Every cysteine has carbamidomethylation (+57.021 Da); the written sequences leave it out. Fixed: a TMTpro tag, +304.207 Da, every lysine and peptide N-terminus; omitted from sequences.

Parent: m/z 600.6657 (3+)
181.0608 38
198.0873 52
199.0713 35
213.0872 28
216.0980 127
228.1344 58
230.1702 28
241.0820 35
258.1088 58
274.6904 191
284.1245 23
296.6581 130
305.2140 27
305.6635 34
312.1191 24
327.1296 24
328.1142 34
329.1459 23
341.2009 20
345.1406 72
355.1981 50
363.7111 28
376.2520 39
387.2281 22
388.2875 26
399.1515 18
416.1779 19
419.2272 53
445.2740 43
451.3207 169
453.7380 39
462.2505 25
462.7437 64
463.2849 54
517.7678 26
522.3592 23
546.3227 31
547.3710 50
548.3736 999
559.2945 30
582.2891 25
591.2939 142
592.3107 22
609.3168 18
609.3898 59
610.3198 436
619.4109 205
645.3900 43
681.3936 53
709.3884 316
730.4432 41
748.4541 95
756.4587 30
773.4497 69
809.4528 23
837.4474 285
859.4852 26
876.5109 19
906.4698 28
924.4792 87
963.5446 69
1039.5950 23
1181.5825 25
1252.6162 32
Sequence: ASM(+15.99)VQSQEAPK (0.99)
Modifications: oxidation on M3; Elemental formula: C64[13C]14H132N16[15N]4O25S; Monoisotopic mass: 1798.9744 Da; Precursor mass error: +0.5 ppm; Share of listed intensity explained: 77%; Cleavages seen: 10 of 10; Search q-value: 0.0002; Taxon: Mus musculus; Neutral mass: 1798.975 Da; Order taken from the database: none
Peak assignments: 451.3207 y1 | 548.3736 y2 | 274.6904 y2++ | 619.4109 y3 | 748.4541 y4 | 876.5109 y5 | 963.5446 y6 | 376.2520 b1 | 463.2849 b2 | 610.3198 b3 | 709.3884 b4 | 837.4474 b5 | 924.4792 b6 | 1181.5825 b8 | 1252.6162 b9 | 730.4432 y4-H2O | 859.4852 y5-NH3 | 445.2740 b2-H2O | 546.3227 b3-CH4SO | 592.3107 b3-H2O | 645.3900 b4-CH4SO | 773.4497 b5-CH4SO | 906.4698 b6-H2O | 681.3936 a4 | 809.4528 a5 | 198.0873 internal-QS-H2O | 216.0980 internal-QS | 228.1344 internal-VQ | 258.1088 internal-QE | 327.1296 internal-SQE-H2O | 329.1459 internal-QEA | 345.1406 internal-SQE | 416.1779 internal-SQEA | 305.2140 intact tag

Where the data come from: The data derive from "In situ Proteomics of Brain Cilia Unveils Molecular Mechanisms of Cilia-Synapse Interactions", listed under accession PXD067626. organism=Mus musculus. Conditions of this sample: extract: streptavidin-enriched biotinylated proteins; fraction: fraction 6. Digestion was done with trypsin. Fragmentation used: HCD.